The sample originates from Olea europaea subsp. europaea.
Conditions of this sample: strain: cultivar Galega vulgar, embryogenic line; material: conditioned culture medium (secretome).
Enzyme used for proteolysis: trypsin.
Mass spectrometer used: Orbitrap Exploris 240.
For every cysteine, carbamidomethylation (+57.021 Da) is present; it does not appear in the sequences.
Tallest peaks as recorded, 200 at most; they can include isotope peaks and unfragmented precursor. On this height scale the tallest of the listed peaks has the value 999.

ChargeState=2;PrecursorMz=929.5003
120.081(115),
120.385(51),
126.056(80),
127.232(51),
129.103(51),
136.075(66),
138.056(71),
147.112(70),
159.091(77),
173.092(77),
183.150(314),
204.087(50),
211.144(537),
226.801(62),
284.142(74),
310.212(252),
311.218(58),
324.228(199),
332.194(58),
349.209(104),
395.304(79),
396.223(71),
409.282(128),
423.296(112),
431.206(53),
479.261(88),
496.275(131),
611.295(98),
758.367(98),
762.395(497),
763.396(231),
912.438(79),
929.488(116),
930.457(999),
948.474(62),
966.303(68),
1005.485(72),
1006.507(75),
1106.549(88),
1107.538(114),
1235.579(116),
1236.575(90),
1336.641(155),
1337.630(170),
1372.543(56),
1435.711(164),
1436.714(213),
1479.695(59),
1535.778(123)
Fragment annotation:
  120.081 imm F
  129.103 y1-18
  147.112 y1
  159.091 imm W
  183.150 a2
  211.144 b2
  284.142 internal WP
  310.212 internal PIV
  311.218 internal PIV M+1
  324.228 b3
  332.194 y4
  395.304 a4
  409.282 internal PIVV
  423.296 b4
  431.206 internal PWF
  479.261 y5
  762.395 y7
  763.396 y7 M+1
  948.474 y8
  1005.485 y9
  1106.549 y10
  1235.579 y11
  1236.575 y11 M+1
  1336.641 y12
  1435.711 y13
  1436.714 y13 M+1
ID: IPIVVTETGWPWFGGAK
Reliability: 99%
Molecular formula: C91H132N20O22
Theoretical neutral mass: 1856.9825 Da
Precursor mass error: +1.9 ppm
Share of listed intensity explained: 58%
Backbone bonds with an ion: 12 of 16
Source protein: Glucan endo-1,3-beta-glucosidase 4-like (OLEA9_A109095, A0A8S0S9H9)
Position in protein: 158-174
Organism: Olea europaea
Precursor neutral mass: 1856.986 Da
Order taken from the database: I1-P2, P11-W12, G14-A16